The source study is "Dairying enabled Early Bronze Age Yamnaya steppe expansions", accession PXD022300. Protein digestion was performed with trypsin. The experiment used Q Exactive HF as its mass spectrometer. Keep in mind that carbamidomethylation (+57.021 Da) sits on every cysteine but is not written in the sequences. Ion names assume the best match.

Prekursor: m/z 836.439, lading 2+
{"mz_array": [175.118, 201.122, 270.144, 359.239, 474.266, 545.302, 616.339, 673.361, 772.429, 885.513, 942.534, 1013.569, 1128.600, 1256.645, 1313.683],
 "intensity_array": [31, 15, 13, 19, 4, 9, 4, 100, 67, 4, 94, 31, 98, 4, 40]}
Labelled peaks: {"175.12": "y(1) +R", "359.24": "y(3) +AL", "545.30": "y(5) +GE", "616.34": "y(6) +A", "673.36": "y(7) +G", "201.12": "b(2) +SI"}
First choice: SIGTCNRPLGAGEALR (90%)
Mods: only the fixed ones; Calculated monoisotopic mass: 1670.8522 Da; Intensity explained: 33%; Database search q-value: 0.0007; Precursor neutral mass: 1670.863 Da; Order not fixed by the main ion series: S1-I2, G3-L9, G12-E13, A14-L15